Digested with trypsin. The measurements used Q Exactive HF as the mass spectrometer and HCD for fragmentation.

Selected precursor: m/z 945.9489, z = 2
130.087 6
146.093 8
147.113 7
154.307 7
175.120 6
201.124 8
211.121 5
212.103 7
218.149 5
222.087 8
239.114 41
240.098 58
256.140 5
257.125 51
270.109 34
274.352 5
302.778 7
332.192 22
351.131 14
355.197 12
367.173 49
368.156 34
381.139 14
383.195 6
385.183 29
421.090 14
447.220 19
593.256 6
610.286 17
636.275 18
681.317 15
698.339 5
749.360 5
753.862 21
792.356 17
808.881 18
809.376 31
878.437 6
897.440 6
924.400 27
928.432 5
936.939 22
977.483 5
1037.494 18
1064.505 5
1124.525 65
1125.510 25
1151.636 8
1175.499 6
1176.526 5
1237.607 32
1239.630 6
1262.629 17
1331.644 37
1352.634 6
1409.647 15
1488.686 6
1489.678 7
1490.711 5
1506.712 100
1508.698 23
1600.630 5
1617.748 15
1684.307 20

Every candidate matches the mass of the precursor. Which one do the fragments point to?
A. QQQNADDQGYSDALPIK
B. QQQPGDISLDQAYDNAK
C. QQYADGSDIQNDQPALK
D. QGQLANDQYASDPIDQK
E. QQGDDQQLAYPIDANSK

B fits best.

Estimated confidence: very strong
Peak annotations:
| m/z | ion |
|---|---|
| 130.087 | y1-NH3+ |
| 147.113 | y1+ |
| 201.124 | y2-NH3+ |
| 218.149 | y2+ |
| 239.114 | b2-H2O+ |
| 240.098 | b2-NH3+ |
| 257.125 | b2+ |
| 270.109 | internal-PGD |
| 332.192 | y3+ |
| 367.173 | b3-H2O+ |
| 368.156 | b3-NH3+ |
| 383.195 | internal-PGDI |
| 385.183 | b3+ |
| 447.220 | y4+ |
| 593.256 | y5-NH3+ |
| 610.286 | y5+ |
| 636.275 | b6-H2O+ |
| 681.317 | y6+ |
| 749.360 | b7-H2O+ |
| 753.862 | y14++ |
| 792.356 | y7-NH3+ |
| 808.881 | y15-H2O++ |
| 809.376 | y7+ |
| 924.400 | y8+ |
| 936.939 | p-H2O++ |
| 1037.494 | y9+ |
| 1064.505 | b10-H2O+ |
| 1124.525 | y10+ |
| 1237.607 | y11+ |
| 1352.634 | y12+ |
| 1409.647 | y13+ |
| 1488.686 | y14-H2O+ |
| 1489.678 | y14-NH3+ |
| 1506.712 | y14+ |
| 1617.748 | y15-NH3+ |